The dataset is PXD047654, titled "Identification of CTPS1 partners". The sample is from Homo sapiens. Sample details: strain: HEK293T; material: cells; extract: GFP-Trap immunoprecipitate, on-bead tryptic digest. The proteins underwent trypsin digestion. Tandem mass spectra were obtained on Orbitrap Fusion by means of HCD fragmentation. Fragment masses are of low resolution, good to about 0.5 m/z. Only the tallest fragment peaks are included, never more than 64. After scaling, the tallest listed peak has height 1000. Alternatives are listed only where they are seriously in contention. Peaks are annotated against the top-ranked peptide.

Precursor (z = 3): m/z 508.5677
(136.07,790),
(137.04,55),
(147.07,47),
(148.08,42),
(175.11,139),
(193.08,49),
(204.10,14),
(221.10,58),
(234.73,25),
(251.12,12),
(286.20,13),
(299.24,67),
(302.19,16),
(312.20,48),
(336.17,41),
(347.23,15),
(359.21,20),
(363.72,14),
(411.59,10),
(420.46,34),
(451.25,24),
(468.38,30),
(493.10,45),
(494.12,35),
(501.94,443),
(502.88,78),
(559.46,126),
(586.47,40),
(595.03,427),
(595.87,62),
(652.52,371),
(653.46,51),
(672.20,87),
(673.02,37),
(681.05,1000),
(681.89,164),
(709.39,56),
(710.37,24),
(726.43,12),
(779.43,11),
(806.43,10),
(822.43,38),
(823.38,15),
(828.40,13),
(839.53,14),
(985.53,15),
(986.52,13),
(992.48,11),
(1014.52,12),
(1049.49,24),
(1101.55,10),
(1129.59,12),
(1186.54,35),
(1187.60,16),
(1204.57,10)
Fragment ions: 175.11 y1; 312.20 y2; 468.38 y3; 234.73 y3++; 299.24 y4++; 420.46 y6++; 501.94 y7++; 559.46 y8++; 595.03 y9++; 652.52 y10++; 681.05 y11++; 221.10 b2; 336.17 b3; 451.25 y3-NH3; 709.39 y5-NH3; 822.43 y6-NH3; 193.08 a2; 672.20 y11-H2O++ or y11-NH3++; 136.07 imm. Y; 710.37 y5-NH3 isotope; 823.38 y6-NH3 isotope
Peptide: YGDADYLEERHR (99%)
Elemental formula: C65H94N20O23
Calculated monoisotopic mass: 1522.6801 Da
Precursor error: +0.8 ppm
Intensity explained: 80%
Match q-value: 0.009
Protein's organism: Homo sapiens
Measured neutral mass: 1522.681 Da
Termini: one end was not made by the enzyme
Order taken from the database: L7-E8